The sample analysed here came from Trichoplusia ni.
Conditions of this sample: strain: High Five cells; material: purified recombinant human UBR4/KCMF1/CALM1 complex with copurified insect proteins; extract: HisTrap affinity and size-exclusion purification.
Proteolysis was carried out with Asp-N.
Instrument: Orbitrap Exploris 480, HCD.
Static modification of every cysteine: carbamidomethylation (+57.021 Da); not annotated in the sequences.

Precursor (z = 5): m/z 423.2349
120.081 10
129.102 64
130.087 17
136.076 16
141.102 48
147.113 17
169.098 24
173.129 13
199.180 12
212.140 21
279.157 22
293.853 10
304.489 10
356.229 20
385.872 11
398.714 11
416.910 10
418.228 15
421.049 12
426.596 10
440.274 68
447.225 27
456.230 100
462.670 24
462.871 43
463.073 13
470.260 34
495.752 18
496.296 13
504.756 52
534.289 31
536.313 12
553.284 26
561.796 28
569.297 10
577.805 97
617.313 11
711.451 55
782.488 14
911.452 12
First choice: DAAKRHTMPPQPAPRPTIK
P(correct): 0.90
Alternatives: n/a
Mods: none; Calculated monoisotopic mass: 2111.1422 Da; Error: -1.9 ppm; Matched intensity: 56%; Source protein: Protein 4.1 homolog isoform X1 (LOC113494423, A0A7E5VJS5); Residues: 382-400; Precursor neutral mass: 2111.138 Da; Residues whose order the peaks leave open: D1-M8, P14-I18
Ion assignments:
- b8(2+), 456.230
- y8(2+), 440.274
- y1-18, 129.102
- y6, 711.451
- b9(2+), 504.756
- PA-28 internal, 141.102
- b8-18(2+), 447.225
- b10(2+), 553.284
- PA internal, 169.098
- y6(2+), 356.229
- b9-18(2+), 495.752
- y1, 147.113
- y1-17, 130.087
- y7, 782.488
- b8, 911.452
- b11(2+), 617.313
- y8(3+), 293.853
- b8(3+), 304.489